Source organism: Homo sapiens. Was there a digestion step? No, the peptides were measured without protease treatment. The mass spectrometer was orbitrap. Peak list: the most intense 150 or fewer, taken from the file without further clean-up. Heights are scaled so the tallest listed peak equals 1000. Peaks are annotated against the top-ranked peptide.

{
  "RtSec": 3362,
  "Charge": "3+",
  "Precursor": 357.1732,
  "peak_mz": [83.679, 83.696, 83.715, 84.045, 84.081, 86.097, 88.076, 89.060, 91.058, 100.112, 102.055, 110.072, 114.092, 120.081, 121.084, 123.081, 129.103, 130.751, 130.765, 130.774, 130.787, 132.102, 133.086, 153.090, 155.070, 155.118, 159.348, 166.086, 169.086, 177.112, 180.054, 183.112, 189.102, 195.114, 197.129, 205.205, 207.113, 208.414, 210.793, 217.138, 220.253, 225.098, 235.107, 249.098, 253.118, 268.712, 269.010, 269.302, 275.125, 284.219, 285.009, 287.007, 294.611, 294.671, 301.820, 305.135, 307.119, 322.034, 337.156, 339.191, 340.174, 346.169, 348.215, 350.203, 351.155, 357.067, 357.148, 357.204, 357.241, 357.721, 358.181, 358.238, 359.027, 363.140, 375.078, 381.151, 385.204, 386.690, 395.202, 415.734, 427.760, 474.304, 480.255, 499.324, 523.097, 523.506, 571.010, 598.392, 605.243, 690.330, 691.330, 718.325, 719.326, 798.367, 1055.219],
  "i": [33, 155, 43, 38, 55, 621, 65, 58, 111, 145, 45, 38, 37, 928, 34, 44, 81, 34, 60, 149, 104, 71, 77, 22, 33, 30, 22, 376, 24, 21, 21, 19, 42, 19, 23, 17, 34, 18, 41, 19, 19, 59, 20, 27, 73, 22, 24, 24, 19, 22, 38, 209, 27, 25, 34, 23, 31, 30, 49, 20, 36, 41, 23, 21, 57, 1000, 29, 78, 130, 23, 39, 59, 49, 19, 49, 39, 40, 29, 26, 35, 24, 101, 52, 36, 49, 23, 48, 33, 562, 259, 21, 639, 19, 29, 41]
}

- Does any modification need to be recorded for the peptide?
  No, nothing to report.

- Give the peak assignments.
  {"166.086": "y1 +F", "253.118": "y2 +S", "225.098": "b2 +SH", "605.243": "b5 +HEN", "718.325": "b6 +L", "235.107": "y2-H2O", "294.611": "b5-NH3++", "351.155": "b6-NH3++", "690.330": "a6", "275.125": "int HH", "363.140": "int HEN-H2O", "381.151": "int HEN", "84.045": "immonium E-H2O", "86.097": "immonium L/I", "102.055": "immonium E", "110.072": "immonium H", "120.081": "immonium F", "121.084": "immonium F iso1", "691.330": "a6 iso1", "719.326": "b6 iso1"}

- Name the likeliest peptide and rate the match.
  1) SHHENLVSF [99%]

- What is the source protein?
  Twisted gastrulation protein homolog 1 (TWSG1, Q9GZX9), residues 128 to 136.

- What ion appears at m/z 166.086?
  The signal at m/z 166.086 is annotated y1: the last residue (F), charge 1+.

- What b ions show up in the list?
  b2, b5 and b6.